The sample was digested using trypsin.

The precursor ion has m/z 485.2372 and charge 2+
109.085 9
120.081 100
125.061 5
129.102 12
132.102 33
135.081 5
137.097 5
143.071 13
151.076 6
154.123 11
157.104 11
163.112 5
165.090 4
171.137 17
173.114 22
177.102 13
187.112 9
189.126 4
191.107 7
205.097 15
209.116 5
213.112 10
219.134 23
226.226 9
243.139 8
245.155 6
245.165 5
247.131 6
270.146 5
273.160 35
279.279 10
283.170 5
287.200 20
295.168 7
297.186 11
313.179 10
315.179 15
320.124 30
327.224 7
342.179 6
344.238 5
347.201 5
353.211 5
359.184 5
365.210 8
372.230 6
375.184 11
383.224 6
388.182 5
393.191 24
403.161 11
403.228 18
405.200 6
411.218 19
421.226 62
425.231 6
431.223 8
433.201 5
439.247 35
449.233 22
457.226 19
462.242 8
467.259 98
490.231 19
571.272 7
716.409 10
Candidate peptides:
1. FGDLGFNSL, probability 0.99
Mods: none; Error: -0.5 ppm; Intensity explained: 24%; Bond coverage: 5 of 8; Measured neutral mass: 968.460 Da
Marked peaks:
immonium F: 120.081
y_1: 132.102
a_2: 177.102
b_2: 205.097
y_2: 219.134
b_3: 320.124
b_5: 490.231